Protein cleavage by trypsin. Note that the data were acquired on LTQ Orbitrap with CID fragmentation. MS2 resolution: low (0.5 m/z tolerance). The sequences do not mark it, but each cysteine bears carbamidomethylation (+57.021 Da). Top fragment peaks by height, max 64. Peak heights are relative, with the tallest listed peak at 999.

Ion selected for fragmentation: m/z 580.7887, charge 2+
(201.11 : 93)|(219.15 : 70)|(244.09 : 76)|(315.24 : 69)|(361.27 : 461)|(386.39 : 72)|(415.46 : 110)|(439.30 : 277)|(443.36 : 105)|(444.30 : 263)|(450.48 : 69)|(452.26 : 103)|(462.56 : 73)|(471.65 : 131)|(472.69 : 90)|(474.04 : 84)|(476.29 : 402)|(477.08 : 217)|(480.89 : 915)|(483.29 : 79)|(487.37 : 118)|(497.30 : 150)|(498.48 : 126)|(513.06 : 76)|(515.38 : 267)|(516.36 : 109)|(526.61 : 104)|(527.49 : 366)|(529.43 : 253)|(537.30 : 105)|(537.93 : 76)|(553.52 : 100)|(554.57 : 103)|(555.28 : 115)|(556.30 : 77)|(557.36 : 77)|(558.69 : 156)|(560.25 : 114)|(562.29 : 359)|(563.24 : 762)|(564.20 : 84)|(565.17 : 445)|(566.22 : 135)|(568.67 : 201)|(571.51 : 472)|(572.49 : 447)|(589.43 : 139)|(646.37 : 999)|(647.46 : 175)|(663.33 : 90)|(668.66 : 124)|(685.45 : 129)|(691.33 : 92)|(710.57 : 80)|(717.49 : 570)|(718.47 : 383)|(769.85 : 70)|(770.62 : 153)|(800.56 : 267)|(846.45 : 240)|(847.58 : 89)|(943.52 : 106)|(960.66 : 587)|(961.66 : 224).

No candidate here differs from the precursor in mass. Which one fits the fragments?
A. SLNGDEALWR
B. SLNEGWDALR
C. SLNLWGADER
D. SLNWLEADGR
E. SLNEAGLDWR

E - SLNEAGLDWR. Matched b and y fragment ions: 10 for A, 9 for B, 6 for C, 6 for D and 16 for E.

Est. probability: 99%
Assigned peaks: 646.37 y5; 480.89 y8 2+; 960.66 y8; 717.49 y6; 361.27 y2; 476.29 y3; 800.56 b8; 515.38 b5; 444.30 b4; 846.45 y7; 961.66 y8 M+1; 647.46 y5 M+1; 497.30 b5-H2O; 589.43 y4; 685.45 b7; 487.37 a5; 555.28 b6-NH3; 516.36 b5 M+1; 943.52 y8-NH3; 201.11 b2; 847.58 y7 M+1; 315.24 b3